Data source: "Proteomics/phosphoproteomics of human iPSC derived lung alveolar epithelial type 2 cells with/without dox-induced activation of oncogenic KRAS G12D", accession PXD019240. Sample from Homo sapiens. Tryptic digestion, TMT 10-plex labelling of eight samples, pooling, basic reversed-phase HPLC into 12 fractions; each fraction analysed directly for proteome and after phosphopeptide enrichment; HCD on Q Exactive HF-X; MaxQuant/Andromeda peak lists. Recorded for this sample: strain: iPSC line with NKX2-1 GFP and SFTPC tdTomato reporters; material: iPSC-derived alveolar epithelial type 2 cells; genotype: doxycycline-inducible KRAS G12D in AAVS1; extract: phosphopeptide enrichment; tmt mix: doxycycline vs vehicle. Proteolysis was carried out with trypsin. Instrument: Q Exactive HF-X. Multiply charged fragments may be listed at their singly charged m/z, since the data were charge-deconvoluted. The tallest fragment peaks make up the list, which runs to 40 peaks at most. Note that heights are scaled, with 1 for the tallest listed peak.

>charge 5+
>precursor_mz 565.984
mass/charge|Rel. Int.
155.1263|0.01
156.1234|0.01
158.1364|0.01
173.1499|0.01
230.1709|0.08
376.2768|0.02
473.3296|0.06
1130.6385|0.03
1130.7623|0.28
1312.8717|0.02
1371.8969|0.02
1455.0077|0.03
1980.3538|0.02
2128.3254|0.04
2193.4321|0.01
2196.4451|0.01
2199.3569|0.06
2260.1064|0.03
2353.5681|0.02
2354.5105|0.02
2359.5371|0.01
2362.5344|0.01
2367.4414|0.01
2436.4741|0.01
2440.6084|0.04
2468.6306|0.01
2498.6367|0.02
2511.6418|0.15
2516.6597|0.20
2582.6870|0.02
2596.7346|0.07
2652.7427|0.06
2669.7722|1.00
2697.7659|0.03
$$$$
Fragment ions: 376.2768 [y1 +K(tmt)], 473.3296 [y2 +P], 1455.0077 [y7], 1980.3538 [y10 +PAK(tmt)], 1371.8969 [b7], 2353.5681 [b12], 230.1709 [tag ion]
Putative peptide: (tmt)-ATK(tmt)SPAK(tmt)PK(tmt)AVK(tmt)PK(tmt)
Estimated probability: 90%
Modified residues: a TMT 6/10/11-plex tag on the N-terminus, a TMT 6/10/11-plex tag on K3, a TMT 6/10/11-plex tag on K7, a TMT 6/10/11-plex tag on K9, a TMT 6/10/11-plex tag on K12 and a TMT 6/10/11-plex tag on K14
Elemental formula: C114[13C]24H239N25[15N]6O29
Bond coverage: 4 of 13
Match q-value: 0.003
Species: Homo sapiens
Residues the ladder does not order: A1-S4, P5-K7, P8-K12